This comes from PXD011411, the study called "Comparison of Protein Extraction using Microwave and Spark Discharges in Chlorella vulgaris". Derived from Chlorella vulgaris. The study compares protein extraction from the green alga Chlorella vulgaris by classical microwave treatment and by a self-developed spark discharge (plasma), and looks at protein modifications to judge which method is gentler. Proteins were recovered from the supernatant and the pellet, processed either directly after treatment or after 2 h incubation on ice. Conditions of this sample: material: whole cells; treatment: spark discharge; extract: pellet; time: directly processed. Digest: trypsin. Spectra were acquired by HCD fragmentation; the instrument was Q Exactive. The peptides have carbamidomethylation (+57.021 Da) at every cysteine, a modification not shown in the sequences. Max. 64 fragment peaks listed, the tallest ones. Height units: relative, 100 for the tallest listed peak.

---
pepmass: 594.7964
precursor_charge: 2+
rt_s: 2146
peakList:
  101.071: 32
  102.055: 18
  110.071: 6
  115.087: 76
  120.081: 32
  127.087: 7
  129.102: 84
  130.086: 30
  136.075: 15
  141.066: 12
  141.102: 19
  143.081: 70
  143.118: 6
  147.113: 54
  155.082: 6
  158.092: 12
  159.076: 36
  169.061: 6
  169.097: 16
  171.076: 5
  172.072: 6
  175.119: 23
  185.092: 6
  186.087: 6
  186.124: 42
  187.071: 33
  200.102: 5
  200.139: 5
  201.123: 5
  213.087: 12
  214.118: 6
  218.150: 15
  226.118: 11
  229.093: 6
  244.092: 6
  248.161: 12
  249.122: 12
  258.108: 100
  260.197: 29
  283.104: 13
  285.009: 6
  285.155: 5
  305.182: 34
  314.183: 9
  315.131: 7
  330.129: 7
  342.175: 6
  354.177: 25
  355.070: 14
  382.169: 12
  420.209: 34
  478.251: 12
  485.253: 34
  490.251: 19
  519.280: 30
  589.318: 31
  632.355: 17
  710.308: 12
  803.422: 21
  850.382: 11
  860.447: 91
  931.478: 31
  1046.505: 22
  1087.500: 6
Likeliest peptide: AADAGGNLVDSAK - 99%
Modifications: none; Monoisotopic mass: 1187.5782 Da; Precursor error: +0.0 ppm; Bonds covered: 10 of 12; Protein match: Antifreeze protein (D9Q98_007843, A0A9D4THP8); Location: 537-549; Species: Chlorella vulgaris; Residues whose order the peaks leave open: G6-N7
Peak annotations:
  258.108 b3
  860.447 y9
  129.102 y1-H2O
  115.087 a2
  143.081 b2
  147.113 y1
  159.076 internal SA
  305.182 y3
  420.209 y4
  187.071 internal AD
  931.478 y10
  130.086 y1-NH3
  519.280 y5
  1046.505 y11
  803.422 y8
  632.355 y6
  218.150 y2
  141.066 internal SA-H2O
  315.131 internal ADAG
  186.087 internal AGG
  172.072 internal GN
  244.092 internal DAG
  342.175 internal GGNL
  229.093 internal GGN
  285.155 internal GNL
  200.139 y2-H2O
  201.123 y2-NH3